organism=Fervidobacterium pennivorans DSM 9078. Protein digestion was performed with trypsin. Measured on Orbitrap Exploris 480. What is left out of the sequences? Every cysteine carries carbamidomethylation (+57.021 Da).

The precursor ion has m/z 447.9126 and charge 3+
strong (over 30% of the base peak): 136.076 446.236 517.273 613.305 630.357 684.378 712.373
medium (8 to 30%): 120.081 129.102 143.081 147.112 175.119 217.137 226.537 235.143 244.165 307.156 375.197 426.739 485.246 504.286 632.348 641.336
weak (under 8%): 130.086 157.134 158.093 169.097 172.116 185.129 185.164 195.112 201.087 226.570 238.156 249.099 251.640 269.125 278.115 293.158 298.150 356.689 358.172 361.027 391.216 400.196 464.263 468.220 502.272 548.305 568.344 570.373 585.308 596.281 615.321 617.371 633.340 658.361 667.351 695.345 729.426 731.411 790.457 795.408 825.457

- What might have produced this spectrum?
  {"QRAEQVIAAAER": "firm"}

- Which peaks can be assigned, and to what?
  {"y5": 517.273, "b5": 613.305, "b6": 712.373, "y4": 446.236, "y6": 630.357, "a6": 684.378, "y1": 175.119, "b4": 485.246, "b5²⁺": 307.156, "y3": 375.197, "int(AA)": 143.081, "y3-NH3": 358.172, "b6-NH3": 695.345, "a5": 585.308, "y7": 729.426, "int(IA-CO)": 157.134, "b5-H2O²⁺": 298.150, "b5-NH3": 596.281, "b7": 825.457, "y1-NH3": 158.093, "b6²⁺": 356.689, "b4-NH3": 468.220, "int(AE)": 201.087, "int(IA)": 185.129}

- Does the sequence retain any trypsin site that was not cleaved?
  Count: 1. Location: after R2.

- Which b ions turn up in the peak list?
  b4, b5, b6 and b7.

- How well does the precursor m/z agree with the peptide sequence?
  The m/z calculates to 447.9126, so the error is -0.1 ppm.

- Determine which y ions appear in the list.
  y1, y3, y4, y5, y6 and y7.